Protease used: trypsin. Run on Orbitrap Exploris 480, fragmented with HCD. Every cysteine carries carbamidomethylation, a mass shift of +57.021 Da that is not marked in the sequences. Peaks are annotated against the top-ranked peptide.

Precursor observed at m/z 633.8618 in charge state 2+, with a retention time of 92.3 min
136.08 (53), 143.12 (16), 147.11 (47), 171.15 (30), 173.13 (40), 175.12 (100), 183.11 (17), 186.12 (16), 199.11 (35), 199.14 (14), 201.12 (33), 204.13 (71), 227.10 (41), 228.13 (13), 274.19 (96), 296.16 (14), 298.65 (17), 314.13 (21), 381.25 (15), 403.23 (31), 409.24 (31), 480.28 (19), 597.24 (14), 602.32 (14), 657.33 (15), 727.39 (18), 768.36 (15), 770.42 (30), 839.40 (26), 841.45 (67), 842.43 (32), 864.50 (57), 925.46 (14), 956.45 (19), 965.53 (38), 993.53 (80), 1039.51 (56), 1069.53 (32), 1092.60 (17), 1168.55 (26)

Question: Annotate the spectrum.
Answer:
  175.12 y1
  274.19 y2
  403.23 y3
  296.16 b3
  409.24 b4
  480.28 b5
  864.50 b8
  993.53 b9
  1092.60 b10
  657.33 y5-NH3
  770.42 y6-NH3
  841.45 y7-NH3
  381.25 a4
  965.53 a9

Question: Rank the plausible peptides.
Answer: [-17.0265]-QLALAIRDEVR
Match probability: 0.99

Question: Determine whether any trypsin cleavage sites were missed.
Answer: Cleavage did not occur after R7; the total is 1.

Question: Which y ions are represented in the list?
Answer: y1, y2 and y3.